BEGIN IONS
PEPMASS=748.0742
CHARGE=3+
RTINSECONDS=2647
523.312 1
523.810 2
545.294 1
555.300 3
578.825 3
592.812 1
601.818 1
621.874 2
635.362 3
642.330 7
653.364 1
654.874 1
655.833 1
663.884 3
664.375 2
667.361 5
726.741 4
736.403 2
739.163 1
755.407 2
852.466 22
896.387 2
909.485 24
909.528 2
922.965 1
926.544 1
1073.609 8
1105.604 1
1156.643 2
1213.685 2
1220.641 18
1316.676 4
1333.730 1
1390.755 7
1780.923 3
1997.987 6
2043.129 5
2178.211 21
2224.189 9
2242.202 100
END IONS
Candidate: LKRPLGSSSFM(ox)IGPLSHSGVR (good)
Mods: oxidation on M11
Calculated monoisotopic mass: 2241.2052 Da
Error: -2.0 ppm
Bond coverage: 9 of 20
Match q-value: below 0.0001
Neutral mass: 2241.201 Da
Order taken from the database: L1-R3, P4-S9, H17-R21
Fragment annotation:
2242.202 precursor
909.485 y9
852.466 y8
1220.641 b11
1073.609 b10
642.330 y6
1390.755 b13
667.361 b12²⁺
1316.676 y12
726.741 precursor-CH4SO³⁺
555.300 y5
1780.923 y18-CH4SO
755.407 y7
909.528 b9-NH3
1156.643 b11-CH4SO
922.965 y18²⁺
1105.604 y11-CH4SO
1333.730 b12
601.818 b11-H2O²⁺
926.544 b9

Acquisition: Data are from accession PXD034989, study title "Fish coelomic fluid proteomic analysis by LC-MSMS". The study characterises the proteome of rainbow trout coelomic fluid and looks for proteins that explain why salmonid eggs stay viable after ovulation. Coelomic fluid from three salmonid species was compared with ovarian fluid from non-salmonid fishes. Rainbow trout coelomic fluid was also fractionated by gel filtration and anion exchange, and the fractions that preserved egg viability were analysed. Proteins were proteolysed with trypsin. The instrument in this experiment was timsTOF Pro.